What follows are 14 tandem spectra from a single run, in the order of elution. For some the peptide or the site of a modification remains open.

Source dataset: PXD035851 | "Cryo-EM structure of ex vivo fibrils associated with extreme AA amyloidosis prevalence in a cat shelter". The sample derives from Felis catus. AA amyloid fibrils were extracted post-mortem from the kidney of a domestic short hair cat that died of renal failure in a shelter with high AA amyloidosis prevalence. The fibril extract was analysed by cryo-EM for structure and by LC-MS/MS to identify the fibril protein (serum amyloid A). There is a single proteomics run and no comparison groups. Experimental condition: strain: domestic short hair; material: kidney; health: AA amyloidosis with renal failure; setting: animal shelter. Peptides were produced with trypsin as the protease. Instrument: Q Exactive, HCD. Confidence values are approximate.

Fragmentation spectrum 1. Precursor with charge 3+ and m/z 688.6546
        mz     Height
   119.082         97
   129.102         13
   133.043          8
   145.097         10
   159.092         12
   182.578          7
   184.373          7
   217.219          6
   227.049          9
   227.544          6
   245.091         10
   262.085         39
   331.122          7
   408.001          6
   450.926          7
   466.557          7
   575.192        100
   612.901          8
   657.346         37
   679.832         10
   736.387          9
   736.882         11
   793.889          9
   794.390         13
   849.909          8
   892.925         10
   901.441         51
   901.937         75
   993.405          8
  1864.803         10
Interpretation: TC[+57.0215]SQDLNEC[+57.0215]GLKPRPC[+57.0215]K at M+1 (fairly confident, 90%)
Fragment ions: 657.346 y5 | 679.832 y11 2+ | 736.387 y12 2+ | 793.889 y13 2+ | 901.441 y15 2+ | 262.085 b2 | 129.102 y1-H2O | 892.925 y15-NH3 2+ | 331.122 int(SQD) | 133.043 imm C(cam) | 736.882 y12 2+ 13C | 794.390 y13 2+ 13C | 901.937 y15 2+ 13C

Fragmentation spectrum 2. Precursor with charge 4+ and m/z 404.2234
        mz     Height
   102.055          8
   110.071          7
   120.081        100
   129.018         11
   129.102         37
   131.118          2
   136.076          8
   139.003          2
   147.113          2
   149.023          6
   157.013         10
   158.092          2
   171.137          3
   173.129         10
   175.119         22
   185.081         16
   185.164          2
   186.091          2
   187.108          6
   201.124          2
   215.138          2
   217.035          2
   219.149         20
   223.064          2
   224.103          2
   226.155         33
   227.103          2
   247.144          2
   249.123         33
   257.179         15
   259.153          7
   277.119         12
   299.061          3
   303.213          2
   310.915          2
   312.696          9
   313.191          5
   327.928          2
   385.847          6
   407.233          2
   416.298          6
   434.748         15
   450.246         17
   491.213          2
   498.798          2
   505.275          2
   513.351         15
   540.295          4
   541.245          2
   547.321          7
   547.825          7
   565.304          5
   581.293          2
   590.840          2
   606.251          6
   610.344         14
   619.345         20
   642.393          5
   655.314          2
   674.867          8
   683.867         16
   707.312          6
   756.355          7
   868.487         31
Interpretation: VFEGSPKPEEPLKR at M+1 (confident, 99%)
Fragment ions: 175.119 y1 | 303.213 y2 | 416.298 y3 | 513.351 y4 | 257.179 y4 2+ | 642.393 y5 | 868.487 y7 | 434.748 y7 2+ | 498.798 y8 2+ | 547.321 y9 2+ | 590.840 y10 2+ | 619.345 y11 2+ | 683.867 y12 2+ | 505.275 y13 3+ | 247.144 b2 | 158.092 y1-NH3 | 312.696 y5-H2O 2+ | 313.191 y5-NH3 2+ | 610.344 y11-H2O 2+ | 674.867 y12-H2O 2+ | 219.149 a2 | 226.155 int(PK) | 227.103 int(PE) | 249.123 int(FE-CO) | 277.119 int(FE) | 581.293 int(PKPEE) | 102.055 imm E | 120.081 imm F | 547.825 y9 2+ 13C

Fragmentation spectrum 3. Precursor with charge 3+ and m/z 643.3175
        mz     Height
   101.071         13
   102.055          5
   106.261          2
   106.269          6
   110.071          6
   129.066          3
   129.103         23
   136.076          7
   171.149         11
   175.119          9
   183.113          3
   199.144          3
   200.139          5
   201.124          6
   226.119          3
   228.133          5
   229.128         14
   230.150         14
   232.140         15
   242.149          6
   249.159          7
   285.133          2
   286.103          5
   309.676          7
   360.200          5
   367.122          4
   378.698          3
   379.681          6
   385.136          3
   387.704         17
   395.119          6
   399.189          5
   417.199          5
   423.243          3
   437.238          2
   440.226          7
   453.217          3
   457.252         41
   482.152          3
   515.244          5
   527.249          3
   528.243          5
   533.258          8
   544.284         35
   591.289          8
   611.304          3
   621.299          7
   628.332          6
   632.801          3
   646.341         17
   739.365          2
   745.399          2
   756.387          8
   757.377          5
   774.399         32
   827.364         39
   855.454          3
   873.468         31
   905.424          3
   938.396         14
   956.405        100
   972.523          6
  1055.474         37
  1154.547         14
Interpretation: TKDSTIQVVEN[-17.0265]GESPQGR (leaning, 70%)
Fragment ions: 175.119 y1 | 232.140 y2 | 360.200 y3 | 457.252 y4 | 229.128 y4 2+ | 544.284 y5 | 827.364 y8 | 956.405 y9 | 1055.474 y10 | 528.243 y10 2+ | 1154.547 y11 | 230.150 b2 | 533.258 b5 | 646.341 b6 | 774.399 b7 | 387.704 b7 2+ | 873.468 b8 | 437.238 b8 2+ | 440.226 y4-NH3 | 938.396 y9-H2O | 632.801 y12-H2O 2+ | 515.244 b5-H2O | 628.332 b6-H2O | 756.387 b7-H2O | 757.377 b7-NH3 | 378.698 b7-H2O 2+ | 855.454 b8-H2O | 591.289 b11-NH3 2+ | 171.149 int(VV-CO) | 199.144 int(VV) | 200.139 int(QV-CO) | 226.119 int(PQ) | 228.133 int(QV) | 242.149 int(IQ) | 417.199 int(DSTI) | 101.071 imm Q | 102.055 imm E

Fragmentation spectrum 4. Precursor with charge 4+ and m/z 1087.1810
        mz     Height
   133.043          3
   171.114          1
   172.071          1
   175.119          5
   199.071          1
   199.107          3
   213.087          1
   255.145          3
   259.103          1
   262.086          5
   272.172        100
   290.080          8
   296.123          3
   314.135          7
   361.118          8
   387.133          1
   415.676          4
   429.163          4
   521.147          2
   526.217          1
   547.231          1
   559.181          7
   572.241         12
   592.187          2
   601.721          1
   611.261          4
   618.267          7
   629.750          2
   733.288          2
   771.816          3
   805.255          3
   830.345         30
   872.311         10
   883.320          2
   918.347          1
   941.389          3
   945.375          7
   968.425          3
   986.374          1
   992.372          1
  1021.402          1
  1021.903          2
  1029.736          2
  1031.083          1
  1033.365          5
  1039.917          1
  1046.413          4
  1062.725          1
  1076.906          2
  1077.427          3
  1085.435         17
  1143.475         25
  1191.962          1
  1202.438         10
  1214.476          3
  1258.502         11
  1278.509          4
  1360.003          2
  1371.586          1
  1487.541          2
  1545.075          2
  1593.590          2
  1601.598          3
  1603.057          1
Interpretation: C[+57.0215]EAC[+57.0215]APGHFGDPSRPGGQC[+57.0215]QPC[+57.0215]EC[+57.0215]SGNIDPTDPDAC[+57.0215]DPR at M+1 (fairly confident, 95%)
Fragment ions: 175.119 y1 | 272.172 y2 | 547.231 y4 | 618.267 y5 | 733.288 y6 | 830.345 y7 | 415.676 y7 2+ | 945.375 y8 | 1046.413 y9 | 1143.475 y10 | 572.241 y10 2+ | 1258.502 y11 | 629.750 y11 2+ | 1371.586 y12 | 290.080 b2 | 361.118 b3 | 521.147 b4 | 592.187 b5 | 883.320 b8 | 1202.438 b11 | 601.721 b11 2+ | 771.816 b14 2+ | 941.389 b18 2+ | 1021.402 b19 2+ | 1085.435 b20 2+ | 1278.509 b23 2+ | 1487.541 b27 2+ | 1029.736 b28 3+ | 1601.598 b29 2+ | 255.145 y2-NH3 | 133.043 a1 | 262.086 a2 | 171.114 int(PT-CO) | 172.071 int(GN) | 199.107 int(PT) | 213.087 int(DP) | 259.103 int(SGN) | 296.123 int(DPT-H2O) | 314.135 int(DPT) | 387.133 int(PC[+57.0215]E) | 429.163 int(DPTD) | 526.217 int(PTDPD) | 559.181 int(PDAC[+57.0215]D) | 611.261 int(PGHFGD) | 1021.903 b19 2+ 13C

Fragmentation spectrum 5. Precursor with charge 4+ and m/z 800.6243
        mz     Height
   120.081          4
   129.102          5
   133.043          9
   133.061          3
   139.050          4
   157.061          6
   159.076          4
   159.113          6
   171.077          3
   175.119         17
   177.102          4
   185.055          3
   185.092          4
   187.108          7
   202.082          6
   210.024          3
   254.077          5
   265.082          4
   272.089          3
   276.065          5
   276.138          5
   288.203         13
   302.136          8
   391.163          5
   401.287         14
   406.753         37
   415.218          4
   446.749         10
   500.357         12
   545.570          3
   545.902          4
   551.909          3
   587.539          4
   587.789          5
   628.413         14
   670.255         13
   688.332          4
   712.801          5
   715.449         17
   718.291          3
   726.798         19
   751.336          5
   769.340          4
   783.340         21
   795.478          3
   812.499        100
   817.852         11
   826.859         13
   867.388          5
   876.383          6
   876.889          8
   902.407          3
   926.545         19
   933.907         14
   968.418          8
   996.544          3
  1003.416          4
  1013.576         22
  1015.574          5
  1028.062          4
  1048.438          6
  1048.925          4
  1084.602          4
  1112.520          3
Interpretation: M[+15.9949]KDQC[+57.0215]DKC[+57.0215]QEILSVDC[+57.0215]SASNPSQVLLR at M+2 (confident, 99%)
Fragment ions: 175.119 y1 | 288.203 y2 | 401.287 y3 | 500.357 y4 | 628.413 y5 | 715.449 y6 | 812.499 y7 | 406.753 y7 2+ | 926.545 y8 | 1013.576 y9 | 1084.602 y10 | 276.138 b2 | 391.163 b3 | 670.255 b10 2+ | 726.798 b11 2+ | 783.340 b12 2+ | 826.859 b13 2+ | 876.383 b14 2+ | 933.907 b15 2+ | 795.478 y7-NH3 | 996.544 y9-NH3 | 718.291 b11-NH3 2+ | 817.852 b13-H2O 2+ | 867.388 b14-H2O 2+ | 1048.438 b17-H2O 2+ | 1048.925 b17-NH3 2+ | 159.076 int(SA) | 159.113 int(SV-CO) | 185.092 int(PS) | 187.108 int(SV) | 202.082 int(SN) | 276.065 int(C[+57.0215]D) | 302.136 int(SVD) | 415.218 int(LSVD) | 133.043 imm C(cam) | 876.889 b14 2+ 13C

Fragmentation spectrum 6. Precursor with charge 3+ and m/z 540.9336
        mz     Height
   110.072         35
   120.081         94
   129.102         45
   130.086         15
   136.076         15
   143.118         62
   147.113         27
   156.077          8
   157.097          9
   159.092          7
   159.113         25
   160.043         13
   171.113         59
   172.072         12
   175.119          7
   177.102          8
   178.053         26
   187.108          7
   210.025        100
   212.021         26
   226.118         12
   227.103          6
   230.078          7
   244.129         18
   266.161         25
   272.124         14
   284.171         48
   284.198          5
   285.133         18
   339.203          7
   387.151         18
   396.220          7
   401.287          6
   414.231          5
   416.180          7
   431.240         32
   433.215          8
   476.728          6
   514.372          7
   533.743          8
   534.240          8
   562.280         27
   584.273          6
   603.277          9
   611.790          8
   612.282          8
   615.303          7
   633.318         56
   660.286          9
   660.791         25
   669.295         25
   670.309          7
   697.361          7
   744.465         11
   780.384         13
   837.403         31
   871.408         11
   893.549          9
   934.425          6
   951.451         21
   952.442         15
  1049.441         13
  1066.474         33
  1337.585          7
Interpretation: LGLN[+0.9840]GVDNGFAMFHK (fairly confident, 95%)
Fragment ions: 147.113 y1 | 284.171 y2 | 431.240 y3 | 562.280 y4 | 633.318 y5 | 780.384 y6 | 837.403 y7 | 951.451 y8 | 1066.474 y9 | 533.743 y9 2+ | 611.790 y11 2+ | 1337.585 y12 | 669.295 y12 2+ | 171.113 b2 | 284.198 b3 | 129.102 y1-H2O | 130.086 y1-NH3 | 266.161 y2-H2O | 934.425 y8-NH3 | 1049.441 y9-NH3 | 603.277 y11-NH3 2+ | 660.791 y12-NH3 2+ | 143.118 a2 | 157.097 int(GV) | 172.072 int(NG) | 230.078 int(DN) | 272.124 int(N[+0.9840]GV) | 285.133 int(FH) | 387.151 int(N[+0.9840]GVD) | 110.072 imm H | 120.081 imm F | 534.240 y9 2+ 13C

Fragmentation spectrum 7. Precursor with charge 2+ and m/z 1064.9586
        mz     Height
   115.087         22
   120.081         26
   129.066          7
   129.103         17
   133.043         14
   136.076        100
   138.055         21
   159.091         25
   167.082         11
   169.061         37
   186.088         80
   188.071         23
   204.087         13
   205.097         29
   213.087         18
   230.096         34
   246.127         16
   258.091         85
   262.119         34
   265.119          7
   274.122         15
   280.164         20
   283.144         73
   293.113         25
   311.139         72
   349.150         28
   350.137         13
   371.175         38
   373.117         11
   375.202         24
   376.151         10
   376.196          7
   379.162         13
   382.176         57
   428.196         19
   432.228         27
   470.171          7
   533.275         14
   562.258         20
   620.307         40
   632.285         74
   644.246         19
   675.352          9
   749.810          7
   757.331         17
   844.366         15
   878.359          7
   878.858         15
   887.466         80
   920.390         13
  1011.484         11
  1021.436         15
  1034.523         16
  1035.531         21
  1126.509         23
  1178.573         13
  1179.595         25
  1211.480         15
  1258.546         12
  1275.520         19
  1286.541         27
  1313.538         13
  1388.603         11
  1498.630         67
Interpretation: YFAYDC[+57.0215]EGSFPGISTGPMK at M+2 (fairly confident, 90%)
Fragment ions: 375.202 y3 | 432.228 y4 | 533.275 y5 | 620.307 y6 | 887.466 y9 | 1034.523 y10 | 311.139 b2 | 382.176 b3 | 129.103 y1-H2O | 283.144 a2 | 350.137 int(AYD) | 120.081 imm F | 133.043 imm C(cam) | 136.076 imm Y | 1035.531 y10 13C

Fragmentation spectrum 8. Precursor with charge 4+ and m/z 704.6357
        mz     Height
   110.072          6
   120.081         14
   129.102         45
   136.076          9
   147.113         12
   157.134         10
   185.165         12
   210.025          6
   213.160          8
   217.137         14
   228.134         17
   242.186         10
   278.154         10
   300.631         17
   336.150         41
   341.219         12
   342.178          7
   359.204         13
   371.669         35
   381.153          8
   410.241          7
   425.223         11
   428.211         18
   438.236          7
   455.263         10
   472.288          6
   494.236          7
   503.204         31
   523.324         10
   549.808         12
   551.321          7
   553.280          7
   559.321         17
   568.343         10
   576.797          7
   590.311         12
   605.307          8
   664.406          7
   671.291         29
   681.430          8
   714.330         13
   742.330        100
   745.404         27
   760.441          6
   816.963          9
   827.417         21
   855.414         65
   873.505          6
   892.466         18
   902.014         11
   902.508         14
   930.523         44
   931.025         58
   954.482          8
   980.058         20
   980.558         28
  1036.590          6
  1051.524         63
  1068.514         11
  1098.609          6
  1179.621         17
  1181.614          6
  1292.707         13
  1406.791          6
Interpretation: RGEC[+57.0215]PAAIVGGLNLLLKPNTSVQFMK at M+2 (confident, 99%)
Fragment ions: 147.113 y1 | 278.154 y2 | 425.223 y3 | 553.280 y4 | 1051.524 y9 | 1179.621 y10 | 590.311 y10 2+ | 1292.707 y11 | 816.963 y14 2+ | 873.505 y15 2+ | 902.014 y16 2+ | 980.058 y18 2+ | 1036.590 y19 2+ | 503.204 b4 | 300.631 b5 2+ | 671.291 b6 | 336.150 b6 2+ | 742.330 b7 | 371.669 b7 2+ | 855.414 b8 | 428.211 b8 2+ | 954.482 b9 | 1181.614 b12 | 930.523 b18 2+ | 129.102 y1-H2O | 714.330 a7 | 827.417 a8 | 185.165 int(IV-CO) | 213.160 int(IV) | 228.134 int(LN) | 242.186 int(LK) | 341.219 int(LNL) | 342.178 int(GGLN) | 120.081 imm F | 902.508 y16 2+ 13C | 931.025 b18 2+ 13C | 980.558 y18 2+ 13C

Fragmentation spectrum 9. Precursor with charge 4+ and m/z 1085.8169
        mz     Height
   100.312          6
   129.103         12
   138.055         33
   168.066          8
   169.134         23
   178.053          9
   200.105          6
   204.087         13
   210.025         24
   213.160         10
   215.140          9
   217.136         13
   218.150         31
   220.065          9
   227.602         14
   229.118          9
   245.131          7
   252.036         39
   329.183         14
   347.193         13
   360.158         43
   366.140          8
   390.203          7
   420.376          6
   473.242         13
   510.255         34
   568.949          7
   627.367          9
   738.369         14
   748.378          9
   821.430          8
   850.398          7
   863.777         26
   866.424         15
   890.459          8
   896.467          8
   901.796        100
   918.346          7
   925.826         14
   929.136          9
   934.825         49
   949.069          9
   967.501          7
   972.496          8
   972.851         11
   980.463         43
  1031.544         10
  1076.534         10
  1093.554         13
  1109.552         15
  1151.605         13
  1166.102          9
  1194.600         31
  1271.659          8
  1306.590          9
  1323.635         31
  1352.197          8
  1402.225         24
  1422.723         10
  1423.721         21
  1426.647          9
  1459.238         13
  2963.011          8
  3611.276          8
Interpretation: IMDLLGDQVKLERPVTHIDQTGENVLVETLNQEVYEAK at M+3 (fairly confident, 90%)
Fragment ions: 218.150 y2 | 347.193 y3 | 510.255 y4 | 738.369 y6 | 866.424 y7 | 980.463 y8 | 1093.554 y9 | 1194.600 y10 | 1323.635 y11 | 1422.723 y12 | 245.131 b2 | 360.158 b3 | 473.242 b4 | 1151.605 b20 2+ | 863.777 b23 3+ | 1352.197 b24 2+ | 901.796 b24 3+ | 934.825 b25 3+ | 129.103 y1-H2O | 329.183 y3-H2O | 1076.534 y9-NH3 | 967.501 b9-H2O | 217.136 a2 | 213.160 int(VL) | 215.140 int(TL) | 229.118 int(DL) | 1423.721 y12 13C

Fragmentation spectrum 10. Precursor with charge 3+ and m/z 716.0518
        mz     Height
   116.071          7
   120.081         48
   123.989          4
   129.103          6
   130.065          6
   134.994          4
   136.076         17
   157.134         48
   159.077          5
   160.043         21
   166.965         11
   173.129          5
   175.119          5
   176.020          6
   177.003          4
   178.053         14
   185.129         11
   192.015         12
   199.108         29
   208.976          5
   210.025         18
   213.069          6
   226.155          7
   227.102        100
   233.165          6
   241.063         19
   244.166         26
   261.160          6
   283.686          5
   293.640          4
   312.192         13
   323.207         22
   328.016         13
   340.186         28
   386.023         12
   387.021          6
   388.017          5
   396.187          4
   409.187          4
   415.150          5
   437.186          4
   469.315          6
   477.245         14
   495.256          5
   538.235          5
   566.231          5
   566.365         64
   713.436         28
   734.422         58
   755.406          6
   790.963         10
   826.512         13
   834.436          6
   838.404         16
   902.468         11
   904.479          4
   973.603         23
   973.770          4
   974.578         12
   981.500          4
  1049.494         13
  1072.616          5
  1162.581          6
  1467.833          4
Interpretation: C[+39.9949]PVPEIPGGPSVFIFPPKPK (leaning, 75%)
Fragment ions: 244.166 y2 | 469.315 y4 | 566.365 y5 | 283.686 y5 2+ | 713.436 y6 | 826.512 y7 | 973.603 y8 | 1467.833 y14 | 734.422 y14 2+ | 790.963 y15 2+ | 241.063 b2 | 437.186 b4 | 566.231 b5 | 129.103 y1-H2O | 226.155 y2-H2O | 213.069 a2 | 538.235 a5 | 323.207 int(PPK) | 340.186 int(PEI) | 396.187 int(PGGPS) | 495.256 int(PGGPSV) | 120.081 imm F

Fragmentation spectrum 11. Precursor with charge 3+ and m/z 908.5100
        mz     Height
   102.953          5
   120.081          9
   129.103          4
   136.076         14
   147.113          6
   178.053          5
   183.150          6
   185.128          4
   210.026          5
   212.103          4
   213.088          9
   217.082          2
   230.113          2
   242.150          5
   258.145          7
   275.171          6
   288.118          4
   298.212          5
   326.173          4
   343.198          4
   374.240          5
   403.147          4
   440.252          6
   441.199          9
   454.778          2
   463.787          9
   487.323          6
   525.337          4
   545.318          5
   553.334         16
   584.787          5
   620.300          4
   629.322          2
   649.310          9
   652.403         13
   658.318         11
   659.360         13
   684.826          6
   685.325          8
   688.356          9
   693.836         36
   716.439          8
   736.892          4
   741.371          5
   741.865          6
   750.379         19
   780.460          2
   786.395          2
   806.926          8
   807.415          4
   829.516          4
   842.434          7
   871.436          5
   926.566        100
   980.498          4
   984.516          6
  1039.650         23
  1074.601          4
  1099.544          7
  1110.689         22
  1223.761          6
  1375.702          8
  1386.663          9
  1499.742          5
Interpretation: FRLQNPDLDSEALLALPLTQLVQK at M+1 (confident, 99%)
Fragment ions: 147.113 y1 | 275.171 y2 | 374.240 y3 | 487.323 y4 | 716.439 y6 | 829.516 y7 | 926.566 y8 | 463.787 y8 2+ | 1039.650 y9 | 1110.689 y10 | 1223.761 y11 | 545.318 b4 | 659.360 b5 | 871.436 b7 | 984.516 b8 | 1099.544 b9 | 658.318 b11 2+ | 1386.663 b12 | 693.836 b12 2+ | 1499.742 b13 | 750.379 b13 2+ | 806.926 b14 2+ | 842.434 b15 2+ | 129.103 y1-H2O | 258.145 y2-NH3 | 454.778 y8-H2O 2+ | 584.787 b10-H2O 2+ | 649.310 b11-H2O 2+ | 684.826 b12-H2O 2+ | 685.325 b12-NH3 2+ | 741.371 b13-H2O 2+ | 741.865 b13-NH3 2+ | 185.128 int(AL) | 212.103 int(NP) | 213.088 int(PD) | 217.082 int(SE) | 230.113 int(TQ) | 242.150 int(LQ) | 288.118 int(SEA) | 298.212 int(ALL) | 326.173 int(PDL) | 343.198 int(LTQ) | 403.147 int(DSEA) | 440.252 int(PLTQ) | 441.199 int(PDLD) | 553.334 int(PLTQL) | 652.403 int(PLTQLV) | 120.081 imm F

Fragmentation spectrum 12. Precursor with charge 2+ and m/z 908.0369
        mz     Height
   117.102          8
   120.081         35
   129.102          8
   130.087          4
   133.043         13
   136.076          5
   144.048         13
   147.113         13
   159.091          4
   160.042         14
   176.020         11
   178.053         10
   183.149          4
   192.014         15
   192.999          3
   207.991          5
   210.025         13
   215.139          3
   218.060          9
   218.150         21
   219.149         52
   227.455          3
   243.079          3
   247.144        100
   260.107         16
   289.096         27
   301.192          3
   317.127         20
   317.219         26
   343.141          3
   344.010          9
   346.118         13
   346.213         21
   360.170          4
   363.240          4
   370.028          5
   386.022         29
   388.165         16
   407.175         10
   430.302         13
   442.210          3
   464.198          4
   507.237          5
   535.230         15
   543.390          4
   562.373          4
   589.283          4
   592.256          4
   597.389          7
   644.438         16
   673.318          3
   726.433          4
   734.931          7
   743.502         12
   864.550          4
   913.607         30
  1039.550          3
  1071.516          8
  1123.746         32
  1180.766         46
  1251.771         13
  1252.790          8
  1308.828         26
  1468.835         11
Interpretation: VFVC[+57.0215]GAGPIGLVTLIVAK at M+1 (confident, 99%)
Fragment ions: 147.113 y1 | 218.150 y2 | 317.219 y3 | 430.302 y4 | 543.390 y5 | 644.438 y6 | 743.502 y7 | 913.607 y9 | 1123.746 y11 | 562.373 y11 2+ | 1180.766 y12 | 1308.828 y14 | 734.931 y15 2+ | 247.144 b2 | 346.213 b3 | 129.102 y1-H2O | 130.087 y1-NH3 | 673.318 b7-H2O | 219.149 a2 | 215.139 int(TL) | 218.060 int(C[+57.0215]G) | 260.107 int(VC[+57.0215]) | 289.096 int(C[+57.0215]GA) | 317.127 int(VC[+57.0215]G) | 346.118 int(C[+57.0215]GAG) | 388.165 int(VC[+57.0215]GA) | 407.175 int(FVC[+57.0215]) | 464.198 int(FVC[+57.0215]G) | 120.081 imm F | 133.043 imm C(cam)

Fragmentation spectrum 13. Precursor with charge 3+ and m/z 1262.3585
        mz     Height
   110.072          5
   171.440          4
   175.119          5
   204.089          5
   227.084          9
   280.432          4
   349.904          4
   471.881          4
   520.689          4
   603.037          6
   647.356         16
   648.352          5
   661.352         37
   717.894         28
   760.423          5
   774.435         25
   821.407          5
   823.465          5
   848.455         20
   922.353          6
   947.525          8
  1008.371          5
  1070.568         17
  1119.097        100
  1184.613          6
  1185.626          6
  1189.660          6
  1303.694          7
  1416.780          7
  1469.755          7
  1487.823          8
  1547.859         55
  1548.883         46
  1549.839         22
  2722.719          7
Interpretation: VLENTFRPQVHLLPPPSEELALNELVSLTC[+57.0215]LVR at M+1 (fairly confident, 90%)
Fragment ions: 175.119 y1 | 648.352 y5 | 848.455 y7 | 947.525 y8 | 1189.660 y10 | 1303.694 y11 | 1416.780 y12 | 1487.823 y13 | 1070.568 y19 2+ | 1119.097 y20 2+ | 661.352 b11 2+ | 717.894 b12 2+ | 1547.859 b13 | 774.435 b13 2+ | 1184.613 b21 2+ | 110.072 imm H

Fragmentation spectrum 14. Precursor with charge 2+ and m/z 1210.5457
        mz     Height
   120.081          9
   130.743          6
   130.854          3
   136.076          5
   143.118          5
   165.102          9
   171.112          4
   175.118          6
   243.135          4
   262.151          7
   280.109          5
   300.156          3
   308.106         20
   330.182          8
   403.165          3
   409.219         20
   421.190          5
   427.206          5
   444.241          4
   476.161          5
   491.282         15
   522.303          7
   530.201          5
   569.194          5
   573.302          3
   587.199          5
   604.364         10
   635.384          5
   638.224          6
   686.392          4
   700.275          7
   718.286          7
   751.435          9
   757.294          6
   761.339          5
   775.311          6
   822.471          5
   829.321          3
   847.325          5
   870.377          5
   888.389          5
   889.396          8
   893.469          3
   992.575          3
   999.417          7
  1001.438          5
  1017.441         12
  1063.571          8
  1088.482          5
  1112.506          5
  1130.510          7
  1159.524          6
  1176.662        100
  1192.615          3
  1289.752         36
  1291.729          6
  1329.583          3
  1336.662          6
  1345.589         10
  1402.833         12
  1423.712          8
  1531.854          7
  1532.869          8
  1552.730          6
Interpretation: FC[+57.0215]LEGMEESGSEGLEELIFSR at M+1 (confident, 99%)
Fragment ions: 175.118 y1 | 262.151 y2 | 409.219 y3 | 522.303 y4 | 635.384 y5 | 893.469 y7 | 1063.571 y9 | 1192.615 y10 | 1336.662 y12 | 1423.712 y13 | 1552.730 y14 | 308.106 b2 | 421.190 b3 | 280.109 a2 | 300.156 int(LEG) | 403.165 int(C[+57.0215]LE) | 120.081 imm F